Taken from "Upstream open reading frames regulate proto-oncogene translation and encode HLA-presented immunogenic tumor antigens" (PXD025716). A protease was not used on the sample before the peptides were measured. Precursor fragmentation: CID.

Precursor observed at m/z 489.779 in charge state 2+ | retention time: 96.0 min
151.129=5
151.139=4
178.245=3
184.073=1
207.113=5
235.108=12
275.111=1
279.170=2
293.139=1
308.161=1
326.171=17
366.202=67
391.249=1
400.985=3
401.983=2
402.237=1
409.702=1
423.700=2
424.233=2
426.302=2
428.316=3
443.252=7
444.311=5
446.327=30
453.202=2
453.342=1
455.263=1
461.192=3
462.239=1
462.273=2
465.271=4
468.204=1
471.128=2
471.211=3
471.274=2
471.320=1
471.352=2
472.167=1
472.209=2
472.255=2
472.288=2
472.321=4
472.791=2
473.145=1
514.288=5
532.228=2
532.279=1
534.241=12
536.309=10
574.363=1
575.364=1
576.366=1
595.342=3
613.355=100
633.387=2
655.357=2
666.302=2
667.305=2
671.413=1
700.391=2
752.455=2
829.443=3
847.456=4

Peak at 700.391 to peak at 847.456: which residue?
Observed difference: 147.065. Matching residue: phenylalanine (F). Residue mass: 147.068.

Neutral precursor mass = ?
Applying (m/z − 1.00728) × 2 yields 977.543 Da.

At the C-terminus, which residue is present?
L/I = leucine or isoleucine.

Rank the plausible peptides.
SLLEAVSFL [near certain, 99%]

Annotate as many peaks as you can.
613.355 is b6 | 366.202 is y3 | 235.108 is internal SF | 536.309 is y5 | 443.252 is b4 | 207.113 is internal SF-28 | 514.288 is b5 | 465.271 is y4 | 847.456 is b8 | 595.342 is b6-18 | 829.443 is b8-18 | 279.170 is y2 | 700.391 is b7

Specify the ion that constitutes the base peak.
The signal at m/z 613.355 corresponds to b6, namely the first 6 residues (SLLEAV), charge 1+.